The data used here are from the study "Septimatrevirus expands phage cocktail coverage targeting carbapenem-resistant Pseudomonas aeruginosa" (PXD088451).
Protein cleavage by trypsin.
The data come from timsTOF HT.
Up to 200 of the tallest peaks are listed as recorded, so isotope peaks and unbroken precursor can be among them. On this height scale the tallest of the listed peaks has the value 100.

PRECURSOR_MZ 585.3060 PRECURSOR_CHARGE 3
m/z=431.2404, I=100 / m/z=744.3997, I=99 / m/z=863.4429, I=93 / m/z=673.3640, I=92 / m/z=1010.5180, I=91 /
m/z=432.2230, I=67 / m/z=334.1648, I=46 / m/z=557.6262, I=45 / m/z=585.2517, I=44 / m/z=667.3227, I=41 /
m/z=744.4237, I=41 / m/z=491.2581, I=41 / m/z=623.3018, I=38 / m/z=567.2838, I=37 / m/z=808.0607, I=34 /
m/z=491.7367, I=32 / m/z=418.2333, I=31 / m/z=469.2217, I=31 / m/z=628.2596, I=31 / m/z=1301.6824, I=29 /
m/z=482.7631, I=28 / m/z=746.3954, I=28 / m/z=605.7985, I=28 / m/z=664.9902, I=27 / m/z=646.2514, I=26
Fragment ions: y3 = 431.2404 | y6 = 744.3997 | b7 = 863.4429 | y5 = 673.3640 | b8 = 1010.5180 | b7++ = 432.2230 | b5++ = 334.1648 | b5 = 667.3227 | b10++ = 605.7985
First choice: WLHETPVFAELQQR
Estimated confidence: 0.90
Alternative assignments: n/a
Mods: none
Theoretical neutral mass: 1752.8948 Da
Precursor error: +0.8 ppm
Matched intensity: 55%
Measured neutral mass: 1752.896 Da